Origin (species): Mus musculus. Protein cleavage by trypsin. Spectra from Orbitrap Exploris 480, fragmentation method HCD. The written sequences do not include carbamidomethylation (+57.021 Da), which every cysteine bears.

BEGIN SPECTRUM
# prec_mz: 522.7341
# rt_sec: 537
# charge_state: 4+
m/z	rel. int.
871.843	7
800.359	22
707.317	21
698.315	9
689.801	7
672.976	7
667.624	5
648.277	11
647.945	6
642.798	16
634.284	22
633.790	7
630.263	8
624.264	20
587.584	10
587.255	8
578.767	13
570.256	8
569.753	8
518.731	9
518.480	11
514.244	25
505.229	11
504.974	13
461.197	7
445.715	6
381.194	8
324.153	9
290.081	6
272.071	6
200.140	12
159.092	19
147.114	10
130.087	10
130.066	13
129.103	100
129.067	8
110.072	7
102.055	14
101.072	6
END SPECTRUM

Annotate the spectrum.
mz,ion
147.114,y1
381.194,y6(2+)
445.715,y7(2+)
514.244,y8(2+)
578.767,y9(2+)
642.798,y10(2+)
707.317,y11(2+)
800.359,y12(2+)
587.255,y13(3+)
630.263,y14(3+)
504.974,y15(4+)
200.140,b2
647.945,b15(3+)
129.103,y1-H2O
130.087,y1-NH3
130.066,y2-NH3(2+)
570.256,y9-NH3(2+)
633.790,y10-H2O(2+)
634.284,y10-NH3(2+)
698.315,y11-H2O(2+)
518.480,precursor-NH3(4+)
272.071,int EC-H2O
290.081,int EC
101.072,Q immonium
102.055,E immonium
110.072,H immonium
159.092,W immonium
505.229,y15(4+) 13C
518.731,precursor-NH3(4+) 13C
587.584,y13(3+) 13C
648.277,b15(3+) 13C

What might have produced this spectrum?
AKECWEQEHEEREAEK (very high, 99%)